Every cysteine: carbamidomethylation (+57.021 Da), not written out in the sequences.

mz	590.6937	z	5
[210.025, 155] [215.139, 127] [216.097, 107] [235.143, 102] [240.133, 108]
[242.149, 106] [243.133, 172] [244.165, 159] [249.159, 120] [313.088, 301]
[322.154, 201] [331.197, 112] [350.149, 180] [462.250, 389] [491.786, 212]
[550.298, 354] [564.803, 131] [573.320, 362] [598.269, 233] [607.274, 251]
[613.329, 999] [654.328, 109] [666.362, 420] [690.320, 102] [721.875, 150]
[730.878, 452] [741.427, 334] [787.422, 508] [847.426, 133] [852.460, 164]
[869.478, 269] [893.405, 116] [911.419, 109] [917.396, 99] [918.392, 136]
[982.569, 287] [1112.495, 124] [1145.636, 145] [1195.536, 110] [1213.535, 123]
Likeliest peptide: SSQSIVHSN[Deamidated]GNTYLEWYLQKPGQSPK [moderate, 65%] / SSQSIVHSNGN[Deamidated]TYLEWYLQKPGQSPK [very weak, 10%]
Too few site-determining ions to place the modification firmly.
Peak identities, assuming the first: 613.329 y6 | 787.422 y13++ | 730.878 y12++ | 666.362 y11++ | 573.320 y10++ | 741.427 y7 | 982.569 y9 | 869.478 y8 | 607.274 b12++ | 598.269 b12-H2O++ | 491.786 y9++ | 322.154 internal WY-CO | 350.149 internal WY | 243.133 internal LE | 852.460 y8-NH3 | 244.165 y2 | 721.875 y12-H2O++ | 1145.636 y10 | 564.803 y10-NH3++ | 215.139 internal LE-CO | 1112.495 b11 | 1213.535 b12 | 331.197 y3 | 1195.536 b12-H2O | 216.097 internal SQ | 242.149 internal LQ

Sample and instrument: Organisms in this study: Homo sapiens and Mus musculus. Enzymatic digestion was performed using trypsin. Instrument used: Q Exactive.